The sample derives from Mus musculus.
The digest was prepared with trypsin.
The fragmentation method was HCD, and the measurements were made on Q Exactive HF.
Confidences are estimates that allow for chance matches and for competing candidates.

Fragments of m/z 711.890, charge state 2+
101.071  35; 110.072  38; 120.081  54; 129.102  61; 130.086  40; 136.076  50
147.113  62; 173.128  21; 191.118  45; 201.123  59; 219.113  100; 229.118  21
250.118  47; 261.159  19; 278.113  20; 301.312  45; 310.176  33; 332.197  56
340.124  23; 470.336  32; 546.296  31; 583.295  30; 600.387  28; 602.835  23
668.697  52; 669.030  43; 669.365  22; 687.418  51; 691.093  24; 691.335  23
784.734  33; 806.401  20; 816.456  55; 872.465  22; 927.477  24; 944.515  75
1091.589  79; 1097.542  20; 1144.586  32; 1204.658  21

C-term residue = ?
Lysine, written K.

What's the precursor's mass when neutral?
That works out to 1421.765 Da: (m/z − 1.00728) × 2.

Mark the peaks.
| m/z | ion |
|---|---|
| 147.113 | y1 +K |
| 600.387 | y5 |
| 687.418 | y6 +S |
| 816.456 | y7 +E |
| 944.515 | y8 +Q |
| 1091.589 | y9 +F |
| 546.296 | y9^2+ |
| 1204.658 | y10 +L |
| 602.835 | y10^2+ |
| 219.113 | b2 +AF |
| 332.197 | b3 +L |
| 129.102 | y1-H2O |
| 130.086 | y1-NH3 |
| 927.477 | y8-NH3 |
| 191.118 | a2 |
| 173.128 | int SI-CO |
| 201.123 | int SI |
| 261.159 | int FL |
| 101.071 | Imm-Q |
| 120.081 | Imm-F |

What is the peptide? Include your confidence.
AFLFQESPRSIK [0.99]

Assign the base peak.
The ion observed at m/z 219.113 is b2. It represents the first 2 residues (AF), charge 1+.

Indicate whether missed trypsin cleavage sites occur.
The sequence shows 1: after R9.

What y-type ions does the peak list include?
y1, y5, y6, y7, y8, y9 and y10.

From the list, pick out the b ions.
b2 and b3.